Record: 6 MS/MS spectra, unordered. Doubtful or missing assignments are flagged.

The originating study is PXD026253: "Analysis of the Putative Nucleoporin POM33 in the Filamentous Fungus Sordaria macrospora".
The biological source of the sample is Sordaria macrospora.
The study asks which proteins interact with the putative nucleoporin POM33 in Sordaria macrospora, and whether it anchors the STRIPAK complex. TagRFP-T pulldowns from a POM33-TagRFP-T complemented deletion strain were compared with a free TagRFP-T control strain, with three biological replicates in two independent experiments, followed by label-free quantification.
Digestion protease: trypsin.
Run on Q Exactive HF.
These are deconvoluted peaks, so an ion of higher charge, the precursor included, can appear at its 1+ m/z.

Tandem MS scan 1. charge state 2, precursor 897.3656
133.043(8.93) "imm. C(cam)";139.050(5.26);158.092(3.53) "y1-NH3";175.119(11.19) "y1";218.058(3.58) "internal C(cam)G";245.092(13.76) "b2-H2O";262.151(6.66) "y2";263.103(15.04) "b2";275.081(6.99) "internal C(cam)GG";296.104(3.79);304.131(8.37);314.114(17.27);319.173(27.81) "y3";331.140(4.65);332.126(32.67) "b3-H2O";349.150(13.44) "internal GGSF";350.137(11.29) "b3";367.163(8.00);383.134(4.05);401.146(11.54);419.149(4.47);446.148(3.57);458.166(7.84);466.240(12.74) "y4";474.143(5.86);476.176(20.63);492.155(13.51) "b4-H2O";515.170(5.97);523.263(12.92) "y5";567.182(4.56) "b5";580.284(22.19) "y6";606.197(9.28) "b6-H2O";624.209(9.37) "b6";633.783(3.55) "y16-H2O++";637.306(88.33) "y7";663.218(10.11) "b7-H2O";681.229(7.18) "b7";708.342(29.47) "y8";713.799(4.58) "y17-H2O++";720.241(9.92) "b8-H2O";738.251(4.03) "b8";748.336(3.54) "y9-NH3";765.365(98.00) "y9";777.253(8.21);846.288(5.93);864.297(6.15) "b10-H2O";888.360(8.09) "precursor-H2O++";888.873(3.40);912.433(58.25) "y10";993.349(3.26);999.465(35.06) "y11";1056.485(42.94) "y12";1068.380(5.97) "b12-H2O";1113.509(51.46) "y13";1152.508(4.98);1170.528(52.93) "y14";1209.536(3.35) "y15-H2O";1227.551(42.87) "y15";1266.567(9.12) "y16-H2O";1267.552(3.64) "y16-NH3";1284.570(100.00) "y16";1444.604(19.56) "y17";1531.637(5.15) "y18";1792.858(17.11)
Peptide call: FS(fo)SC(cam)GGGGGSFGAGGGFGSR
ID confidence: leaning
Other candidates: (fo)-FSSC(cam)GGGGGSFGAGGGFGSR - doubtful
Same sequence; the site is what is uncertain.
Precursor neutral mass: 1792.717 Da

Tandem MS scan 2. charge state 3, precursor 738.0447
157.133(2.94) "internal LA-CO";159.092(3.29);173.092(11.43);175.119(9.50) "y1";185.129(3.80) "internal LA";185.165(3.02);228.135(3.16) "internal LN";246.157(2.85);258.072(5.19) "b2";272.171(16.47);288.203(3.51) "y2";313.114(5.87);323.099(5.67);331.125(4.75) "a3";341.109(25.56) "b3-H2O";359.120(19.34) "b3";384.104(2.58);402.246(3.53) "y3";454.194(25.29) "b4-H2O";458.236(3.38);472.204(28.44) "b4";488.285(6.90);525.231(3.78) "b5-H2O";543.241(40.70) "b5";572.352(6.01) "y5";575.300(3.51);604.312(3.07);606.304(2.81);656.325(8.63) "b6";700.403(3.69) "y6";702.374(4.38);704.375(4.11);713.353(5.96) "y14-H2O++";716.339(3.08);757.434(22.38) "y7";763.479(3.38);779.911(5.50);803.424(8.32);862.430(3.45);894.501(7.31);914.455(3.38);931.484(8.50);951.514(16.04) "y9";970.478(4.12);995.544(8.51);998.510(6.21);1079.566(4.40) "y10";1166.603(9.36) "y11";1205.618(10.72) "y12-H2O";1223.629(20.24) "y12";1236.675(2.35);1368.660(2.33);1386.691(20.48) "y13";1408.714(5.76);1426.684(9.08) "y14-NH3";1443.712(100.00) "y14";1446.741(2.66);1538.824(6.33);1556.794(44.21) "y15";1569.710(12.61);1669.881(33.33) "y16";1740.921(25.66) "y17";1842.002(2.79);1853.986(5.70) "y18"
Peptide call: (fo)-NDTLALIGYGSQGHGQGLNLR
ID confidence: fairly confident
Monoisotopic mass: 2211.1032 Da; Intensity explained: 75%; Precursor neutral mass: 2211.112 Da

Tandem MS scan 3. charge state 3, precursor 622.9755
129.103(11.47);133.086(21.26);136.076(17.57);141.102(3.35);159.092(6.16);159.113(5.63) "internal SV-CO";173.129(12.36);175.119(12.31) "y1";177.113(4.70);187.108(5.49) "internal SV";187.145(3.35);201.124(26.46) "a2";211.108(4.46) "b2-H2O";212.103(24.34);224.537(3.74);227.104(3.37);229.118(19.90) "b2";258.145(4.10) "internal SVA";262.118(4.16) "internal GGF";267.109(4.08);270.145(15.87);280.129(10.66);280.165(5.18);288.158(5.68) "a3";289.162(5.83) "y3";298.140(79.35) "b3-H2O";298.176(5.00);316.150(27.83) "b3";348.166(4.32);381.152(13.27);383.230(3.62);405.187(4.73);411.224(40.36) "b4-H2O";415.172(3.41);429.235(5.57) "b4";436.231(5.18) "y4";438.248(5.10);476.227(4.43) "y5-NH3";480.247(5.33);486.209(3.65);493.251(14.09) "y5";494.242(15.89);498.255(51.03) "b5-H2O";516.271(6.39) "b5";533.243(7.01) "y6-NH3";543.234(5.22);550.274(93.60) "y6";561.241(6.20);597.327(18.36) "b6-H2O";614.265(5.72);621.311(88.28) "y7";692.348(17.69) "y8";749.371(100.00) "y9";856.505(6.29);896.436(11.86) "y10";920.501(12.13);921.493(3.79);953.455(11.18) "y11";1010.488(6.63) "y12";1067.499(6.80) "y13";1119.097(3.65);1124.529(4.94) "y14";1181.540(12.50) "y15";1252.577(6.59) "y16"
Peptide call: (fo)-SISISVAGGGGGFGAAGGFGGR
ID confidence: leaning
Other candidates: S(fo)ISISVAGGGGGFGAAGGFGGR - doubtful
Same sequence; the site is what is uncertain.
Precursor neutral mass: 1865.905 Da

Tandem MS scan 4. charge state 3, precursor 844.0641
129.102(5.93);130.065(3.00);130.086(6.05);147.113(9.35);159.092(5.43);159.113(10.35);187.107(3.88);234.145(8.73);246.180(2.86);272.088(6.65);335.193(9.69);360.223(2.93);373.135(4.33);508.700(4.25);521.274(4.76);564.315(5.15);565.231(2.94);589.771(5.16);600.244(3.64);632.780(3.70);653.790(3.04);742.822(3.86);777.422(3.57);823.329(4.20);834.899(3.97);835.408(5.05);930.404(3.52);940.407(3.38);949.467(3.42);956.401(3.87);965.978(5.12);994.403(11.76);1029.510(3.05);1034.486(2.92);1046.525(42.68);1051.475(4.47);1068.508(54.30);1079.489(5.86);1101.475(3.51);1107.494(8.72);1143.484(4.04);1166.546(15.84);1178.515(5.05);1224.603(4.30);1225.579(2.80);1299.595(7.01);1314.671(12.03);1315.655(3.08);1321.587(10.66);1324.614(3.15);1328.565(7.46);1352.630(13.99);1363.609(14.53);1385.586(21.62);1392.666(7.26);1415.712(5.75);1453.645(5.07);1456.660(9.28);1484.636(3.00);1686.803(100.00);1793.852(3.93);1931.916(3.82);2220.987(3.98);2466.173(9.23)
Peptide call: no peptide assigned
Precursor neutral mass: 2529.170 Da

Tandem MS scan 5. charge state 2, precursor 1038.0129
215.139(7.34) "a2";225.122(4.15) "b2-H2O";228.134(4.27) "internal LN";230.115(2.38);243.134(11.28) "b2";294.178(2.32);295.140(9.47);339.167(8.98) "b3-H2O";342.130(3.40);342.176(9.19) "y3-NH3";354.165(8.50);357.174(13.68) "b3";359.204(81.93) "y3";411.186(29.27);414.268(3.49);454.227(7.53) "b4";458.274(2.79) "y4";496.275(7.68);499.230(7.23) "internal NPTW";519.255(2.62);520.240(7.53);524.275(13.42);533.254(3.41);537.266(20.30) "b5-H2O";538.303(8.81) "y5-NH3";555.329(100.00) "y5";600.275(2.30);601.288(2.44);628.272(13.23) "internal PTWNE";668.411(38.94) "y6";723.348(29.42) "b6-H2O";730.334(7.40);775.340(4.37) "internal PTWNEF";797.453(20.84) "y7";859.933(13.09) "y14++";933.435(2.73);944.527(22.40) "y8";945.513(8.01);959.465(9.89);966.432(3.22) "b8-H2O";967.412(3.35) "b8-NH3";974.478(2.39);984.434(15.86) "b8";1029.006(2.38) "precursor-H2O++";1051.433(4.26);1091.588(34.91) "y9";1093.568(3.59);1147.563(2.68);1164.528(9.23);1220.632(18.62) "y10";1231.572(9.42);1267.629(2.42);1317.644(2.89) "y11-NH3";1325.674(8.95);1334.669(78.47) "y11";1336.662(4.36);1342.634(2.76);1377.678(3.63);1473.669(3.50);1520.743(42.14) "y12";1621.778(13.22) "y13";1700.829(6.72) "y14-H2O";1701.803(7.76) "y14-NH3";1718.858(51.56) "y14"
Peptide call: (fo)-TLNPTWNEFFELPVPSR
ID confidence: leaning
Other candidates: T(fo)LNPTWNEFFELPVPSR - doubtful
Same sequence; the site is what is uncertain.
Precursor neutral mass: 2074.011 Da

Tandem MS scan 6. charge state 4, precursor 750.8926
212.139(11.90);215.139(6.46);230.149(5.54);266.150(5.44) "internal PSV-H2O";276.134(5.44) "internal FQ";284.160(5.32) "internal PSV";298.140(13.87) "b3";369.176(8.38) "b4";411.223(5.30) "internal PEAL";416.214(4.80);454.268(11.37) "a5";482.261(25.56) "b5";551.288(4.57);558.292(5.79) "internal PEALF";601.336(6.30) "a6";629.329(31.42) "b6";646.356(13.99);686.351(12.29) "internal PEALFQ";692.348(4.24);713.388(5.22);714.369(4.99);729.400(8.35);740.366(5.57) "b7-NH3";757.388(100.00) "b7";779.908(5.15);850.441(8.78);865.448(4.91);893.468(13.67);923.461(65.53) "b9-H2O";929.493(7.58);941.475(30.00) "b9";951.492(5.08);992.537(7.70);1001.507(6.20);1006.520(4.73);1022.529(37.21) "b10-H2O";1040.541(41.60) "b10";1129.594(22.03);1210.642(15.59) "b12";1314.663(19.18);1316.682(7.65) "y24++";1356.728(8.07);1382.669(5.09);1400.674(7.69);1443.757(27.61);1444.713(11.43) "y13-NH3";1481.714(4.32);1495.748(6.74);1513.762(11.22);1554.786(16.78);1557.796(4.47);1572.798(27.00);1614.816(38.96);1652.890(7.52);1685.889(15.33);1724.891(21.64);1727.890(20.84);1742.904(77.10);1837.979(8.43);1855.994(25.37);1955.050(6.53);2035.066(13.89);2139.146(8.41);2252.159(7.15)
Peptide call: APEALFQPSVLGLESGGIHVTTFNSIM(cam)K
ID confidence: doubtful
Other candidates: APEALFQPSVLGLESGGIH(cam)VTTFNSIMK - doubtful
Same sequence; the site is what is uncertain.
Precursor neutral mass: 2999.541 Da